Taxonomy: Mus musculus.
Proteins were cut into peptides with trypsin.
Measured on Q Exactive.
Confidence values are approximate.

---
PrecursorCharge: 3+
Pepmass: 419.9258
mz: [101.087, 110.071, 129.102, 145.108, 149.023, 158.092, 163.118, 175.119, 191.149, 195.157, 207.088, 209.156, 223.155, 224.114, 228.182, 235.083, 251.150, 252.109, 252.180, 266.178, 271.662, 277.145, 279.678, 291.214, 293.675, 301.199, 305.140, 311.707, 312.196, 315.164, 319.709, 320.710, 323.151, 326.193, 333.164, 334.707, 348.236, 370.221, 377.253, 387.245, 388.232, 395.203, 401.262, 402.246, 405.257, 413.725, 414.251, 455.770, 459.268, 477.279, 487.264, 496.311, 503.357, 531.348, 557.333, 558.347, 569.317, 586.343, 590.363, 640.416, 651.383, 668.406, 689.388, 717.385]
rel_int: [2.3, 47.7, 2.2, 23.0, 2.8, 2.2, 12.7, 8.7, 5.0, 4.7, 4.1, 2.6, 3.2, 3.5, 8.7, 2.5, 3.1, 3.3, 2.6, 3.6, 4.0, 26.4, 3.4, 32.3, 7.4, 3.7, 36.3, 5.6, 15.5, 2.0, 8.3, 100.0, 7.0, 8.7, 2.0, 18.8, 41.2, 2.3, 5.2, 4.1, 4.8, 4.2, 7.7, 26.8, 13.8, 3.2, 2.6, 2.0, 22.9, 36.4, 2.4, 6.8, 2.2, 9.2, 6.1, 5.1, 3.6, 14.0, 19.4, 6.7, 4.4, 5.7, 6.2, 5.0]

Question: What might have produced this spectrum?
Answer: [+144.1021]-K[+144.1021]NHLEGK[+144.1021]
How sure: 99%
Lower-ranked matches: -

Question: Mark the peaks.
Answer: 110.071 H immonium | 145.108 intact tag | 209.156 b1 2+ | 266.178 b2 2+ | 291.214 y1 | 326.193 b3-NH3 2+ | 334.707 b3 2+ | 348.236 y2 | 414.251 precursor-NH3 3+ | 455.770 b5 2+ | 459.268 y3-H2O | 477.279 y3 | 503.357 a2 | 531.348 b2 | 590.363 y4 | 640.416 a3 | 651.383 b3-NH3 | 668.406 b3

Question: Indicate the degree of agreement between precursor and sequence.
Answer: m/z calculated: 419.9262. Resulting error: -0.8 ppm.

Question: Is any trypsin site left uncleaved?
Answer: Number missed: 1, directly after K1.

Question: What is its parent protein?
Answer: Bifunctional phosphoribosylaminoimidazole carboxylase/phosphoribosylaminoimidazole succinocarboxamide synthetase (Paics, Q9DCL9), residues 47 to 53.

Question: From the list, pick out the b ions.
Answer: b1, b2, b3 and b5.